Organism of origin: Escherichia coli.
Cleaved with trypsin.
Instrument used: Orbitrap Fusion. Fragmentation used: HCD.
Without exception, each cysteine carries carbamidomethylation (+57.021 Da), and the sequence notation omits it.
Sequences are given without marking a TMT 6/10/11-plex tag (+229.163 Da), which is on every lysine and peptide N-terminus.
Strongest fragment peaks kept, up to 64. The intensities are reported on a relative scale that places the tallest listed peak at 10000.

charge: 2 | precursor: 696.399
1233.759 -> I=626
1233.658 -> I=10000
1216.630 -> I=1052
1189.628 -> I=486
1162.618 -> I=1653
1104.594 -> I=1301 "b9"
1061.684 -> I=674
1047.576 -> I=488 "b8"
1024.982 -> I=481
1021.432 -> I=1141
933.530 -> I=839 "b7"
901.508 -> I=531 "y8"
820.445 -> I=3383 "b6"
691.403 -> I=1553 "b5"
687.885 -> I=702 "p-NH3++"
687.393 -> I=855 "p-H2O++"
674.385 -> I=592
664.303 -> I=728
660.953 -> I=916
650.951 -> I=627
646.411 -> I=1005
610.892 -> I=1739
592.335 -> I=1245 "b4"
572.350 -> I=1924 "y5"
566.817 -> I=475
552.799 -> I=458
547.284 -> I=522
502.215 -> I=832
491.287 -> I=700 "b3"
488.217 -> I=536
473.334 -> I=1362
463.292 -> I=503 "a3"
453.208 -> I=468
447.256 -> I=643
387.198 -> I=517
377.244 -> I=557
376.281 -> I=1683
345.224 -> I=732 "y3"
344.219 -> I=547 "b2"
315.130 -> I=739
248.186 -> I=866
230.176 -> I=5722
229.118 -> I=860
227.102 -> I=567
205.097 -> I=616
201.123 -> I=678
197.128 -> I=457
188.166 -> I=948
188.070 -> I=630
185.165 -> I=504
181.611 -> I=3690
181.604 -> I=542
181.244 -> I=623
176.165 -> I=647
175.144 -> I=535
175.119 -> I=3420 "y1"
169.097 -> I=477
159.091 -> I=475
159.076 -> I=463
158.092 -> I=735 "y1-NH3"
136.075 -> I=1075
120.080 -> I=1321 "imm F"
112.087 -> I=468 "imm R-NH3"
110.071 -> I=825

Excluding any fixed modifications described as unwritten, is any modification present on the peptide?
No, there is none to report.

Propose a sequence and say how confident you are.
GGFTVELNGIR (confident, 99%)

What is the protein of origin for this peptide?
Small ribosomal subunit protein bS1 (rpsA, P0AG69), residues 118 to 128.